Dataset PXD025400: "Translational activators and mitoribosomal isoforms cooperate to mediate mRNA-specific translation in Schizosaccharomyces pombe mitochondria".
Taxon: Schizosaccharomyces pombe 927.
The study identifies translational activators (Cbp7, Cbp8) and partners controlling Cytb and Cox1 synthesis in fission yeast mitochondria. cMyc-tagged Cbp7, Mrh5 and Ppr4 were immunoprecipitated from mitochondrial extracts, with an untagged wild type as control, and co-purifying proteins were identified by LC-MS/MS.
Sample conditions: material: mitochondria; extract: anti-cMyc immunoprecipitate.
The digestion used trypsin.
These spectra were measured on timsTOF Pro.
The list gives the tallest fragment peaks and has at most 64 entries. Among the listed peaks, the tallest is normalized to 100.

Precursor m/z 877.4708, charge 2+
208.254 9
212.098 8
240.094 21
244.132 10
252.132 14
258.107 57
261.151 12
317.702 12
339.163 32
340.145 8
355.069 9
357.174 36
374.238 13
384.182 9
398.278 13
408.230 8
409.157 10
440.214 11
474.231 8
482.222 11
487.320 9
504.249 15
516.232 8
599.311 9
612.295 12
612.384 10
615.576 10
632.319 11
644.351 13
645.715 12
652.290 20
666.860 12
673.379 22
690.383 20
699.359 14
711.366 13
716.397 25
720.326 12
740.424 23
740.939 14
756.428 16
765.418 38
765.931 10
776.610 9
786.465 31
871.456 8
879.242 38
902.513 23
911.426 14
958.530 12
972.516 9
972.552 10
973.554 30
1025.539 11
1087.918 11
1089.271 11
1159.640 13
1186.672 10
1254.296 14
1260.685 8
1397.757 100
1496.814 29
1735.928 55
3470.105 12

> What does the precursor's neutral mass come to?
A neutral mass of 1752.927 Da follows from (m/z − 1.00728) × 2.

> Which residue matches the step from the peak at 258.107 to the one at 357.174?
The peaks are 99.067 apart, matching valine (V) with residue mass 99.068.

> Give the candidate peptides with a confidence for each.
QEVPNTIADLADILNK [0.99]

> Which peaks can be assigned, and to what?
{"b2-H2O": 240.094, "y2-NH3": 244.132, "b2": 258.107, "y2": 261.151, "b3-H2O": 339.163, "b3-NH3": 340.145, "b3": 357.174, "y3": 374.238, "internal EVPN": 440.214, "y4": 487.320, "internal PNTIAD": 612.295, "b6-NH3": 652.290, "y6": 673.379, "y13-H2O^2+": 690.383, "y7": 786.465, "y9": 972.516, "y11": 1186.672, "y13": 1397.757, "y14": 1496.814}

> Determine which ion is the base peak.
The signal at m/z 1397.757 is annotated y13: the last 13 residues (PNTIADLADILNK), charge 1+.

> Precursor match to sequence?
The calculated m/z is 877.4702, so the error is +0.7 ppm.

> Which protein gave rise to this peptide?
Large ribosomal subunit protein mL67 (mhr1, O60147), residues 110 to 125.

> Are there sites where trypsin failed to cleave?
Missed sites: 0.